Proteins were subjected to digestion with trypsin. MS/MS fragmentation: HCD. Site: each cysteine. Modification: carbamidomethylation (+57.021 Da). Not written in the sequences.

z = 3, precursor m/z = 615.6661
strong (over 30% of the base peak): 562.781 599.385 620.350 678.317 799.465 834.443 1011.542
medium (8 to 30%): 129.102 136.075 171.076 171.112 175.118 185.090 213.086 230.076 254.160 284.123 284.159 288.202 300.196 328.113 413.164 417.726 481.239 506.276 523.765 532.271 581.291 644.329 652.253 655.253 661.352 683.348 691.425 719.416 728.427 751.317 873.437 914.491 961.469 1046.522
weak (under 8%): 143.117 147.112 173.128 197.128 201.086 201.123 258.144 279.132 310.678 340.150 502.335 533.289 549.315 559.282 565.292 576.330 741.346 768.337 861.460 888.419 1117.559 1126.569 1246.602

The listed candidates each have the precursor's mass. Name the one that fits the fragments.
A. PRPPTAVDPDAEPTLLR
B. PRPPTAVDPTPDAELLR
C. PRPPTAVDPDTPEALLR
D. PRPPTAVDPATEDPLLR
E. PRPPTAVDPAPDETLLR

Option A. Per candidate, the matched b and y ions number 23 for A, 13 for B, 16 for C, 13 for D and 14 for E.

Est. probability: 99%
Fragment assignments: {"599.39": "y5", "834.44": "b8", "1011.54": "y9", "620.35": "b6", "799.47": "y7", "213.09": "DP internal", "719.42": "b7", "914.49": "y8", "254.16": "b2", "506.28": "y9++", "728.43": "y6", "175.12": "y1", "417.73": "b8++", "581.29": "PPTAVD internal", "300.20": "y5++", "284.12": "PDA internal", "288.20": "y2", "1046.52": "b10", "691.43": "a7", "171.11": "AV internal", "328.11": "DPD internal", "523.77": "b10++", "413.16": "PDAE internal", "185.09": "DP-CO internal", "502.34": "y4", "310.68": "b6++", "1126.57": "y10", "1117.56": "b11", "549.32": "b5", "1246.60": "b12", "143.12": "AV-CO internal", "201.09": "AE internal", "559.28": "b11++"}